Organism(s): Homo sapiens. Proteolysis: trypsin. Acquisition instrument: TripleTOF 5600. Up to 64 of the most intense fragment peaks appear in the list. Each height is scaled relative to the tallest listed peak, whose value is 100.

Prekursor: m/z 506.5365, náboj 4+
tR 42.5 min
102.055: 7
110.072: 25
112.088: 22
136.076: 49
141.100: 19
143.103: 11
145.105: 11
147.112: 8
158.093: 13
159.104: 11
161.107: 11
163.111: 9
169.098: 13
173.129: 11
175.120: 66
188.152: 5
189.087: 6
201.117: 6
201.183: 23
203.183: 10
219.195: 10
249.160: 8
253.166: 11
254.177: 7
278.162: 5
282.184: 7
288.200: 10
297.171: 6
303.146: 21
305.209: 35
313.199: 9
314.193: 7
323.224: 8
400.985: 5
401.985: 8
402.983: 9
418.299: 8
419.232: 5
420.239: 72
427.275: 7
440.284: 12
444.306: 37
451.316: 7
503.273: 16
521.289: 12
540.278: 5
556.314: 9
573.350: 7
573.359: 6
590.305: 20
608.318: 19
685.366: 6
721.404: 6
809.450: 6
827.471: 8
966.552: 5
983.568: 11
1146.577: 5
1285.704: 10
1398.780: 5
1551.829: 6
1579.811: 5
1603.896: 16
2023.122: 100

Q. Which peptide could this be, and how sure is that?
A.
  (itraq8)-DTSLYRPALEELRR, probability 0.99

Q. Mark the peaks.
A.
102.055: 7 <immonium E>
110.072: 25 <unknown>
112.088: 22 <immonium R-NH3>
136.076: 49 <immonium Y>
141.100: 19 <unknown>
143.103: 11 <unknown>
145.105: 11 <unknown>
147.112: 8 <unknown>
158.093: 13 <y1-NH3>
159.104: 11 <unknown>
161.107: 11 <unknown>
163.111: 9 <unknown>
169.098: 13 <PA internal>
173.129: 11 <unknown>
175.120: 66 <y1>
188.152: 5 <unknown>
189.087: 6 <TS internal>
201.117: 6 <unknown>
201.183: 23 <unknown>
203.183: 10 <unknown>
219.195: 10 <unknown>
249.160: 8 <unknown>
253.166: 11 <unknown>
254.177: 7 <unknown>
278.162: 5 <unknown>
282.184: 7 <PAL internal>
288.200: 10 <unknown>
297.171: 6 <unknown>
303.146: 21 <unknown>
305.209: 35 <unknown>
313.199: 9 <unknown>
314.193: 7 <y2-NH3>
323.224: 8 <unknown>
400.985: 5 <unknown>
401.985: 8 <unknown>
402.983: 9 <unknown>
418.299: 8 <unknown>
419.232: 5 <unknown>
420.239: 72 <b1>
427.275: 7 <y3-NH3>
440.284: 12 <unknown>
444.306: 37 <y3>
451.316: 7 <unknown>
503.273: 16 <b2-H2O>
521.289: 12 <b2>
540.278: 5 <unknown>
556.314: 9 <unknown>
573.350: 7 <y4>
573.359: 6 <unknown>
590.305: 20 <b3-H2O>
608.318: 19 <b3>
685.366: 6 <y5-NH3>
721.404: 6 <b4>
809.450: 6 <unknown>
827.471: 8 <unknown>
966.552: 5 <unknown>
983.568: 11 <y8>
1146.577: 5 <unknown>
1285.704: 10 <y10-NH3>
1398.780: 5 <y11-NH3>
1551.829: 6 <unknown>
1579.811: 5 <unknown>
1603.896: 16 <y13>
2023.122: 100 <precursor>

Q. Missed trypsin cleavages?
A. No cut occurred after R13, so the count is 1.

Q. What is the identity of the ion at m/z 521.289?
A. At m/z 521.289 the ion is b2, which denotes the first 2 residues (DT), charge 1+.